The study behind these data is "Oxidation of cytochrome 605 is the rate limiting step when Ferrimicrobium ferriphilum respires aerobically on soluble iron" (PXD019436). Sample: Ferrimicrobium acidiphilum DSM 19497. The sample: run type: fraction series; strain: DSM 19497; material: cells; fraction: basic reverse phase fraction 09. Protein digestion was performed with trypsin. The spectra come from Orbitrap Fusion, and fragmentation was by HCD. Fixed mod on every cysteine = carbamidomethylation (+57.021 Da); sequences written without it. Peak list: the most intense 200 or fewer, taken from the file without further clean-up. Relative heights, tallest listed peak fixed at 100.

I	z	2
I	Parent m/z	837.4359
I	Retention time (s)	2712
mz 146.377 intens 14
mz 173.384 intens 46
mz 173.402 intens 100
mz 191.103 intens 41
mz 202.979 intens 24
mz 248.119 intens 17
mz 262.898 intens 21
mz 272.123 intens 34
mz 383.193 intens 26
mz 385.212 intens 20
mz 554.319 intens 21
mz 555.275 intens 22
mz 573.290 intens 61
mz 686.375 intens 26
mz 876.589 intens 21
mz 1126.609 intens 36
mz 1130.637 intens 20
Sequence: GVDLYPTLELPVGETA
Confidence: 0.90
Close rivals: nothing close
Elemental formula: C76H120N16O26; Calculated monoisotopic mass: 1672.8560 Da; Precursor error: +0.8 ppm; Bonds covered: 6 of 15; Source protein: Cytochrome c oxidase subunit 2 (ctaC1, A0A0D8FYN9); Position in protein: 164-179; Observed mass: 1672.857 Da; Specificity: one end was not made by the enzyme; Stretches of unproven order: G1-D3, P6-E9, P11-E14, T15-A16
Annotated peaks: 191.10 y2, 272.12 b3, 383.19 internal-PVGE, 385.21 b4, 554.32 internal-PTLEL, 555.28 y6-H2O, 573.29 y6, 686.38 y7, 1126.61 y11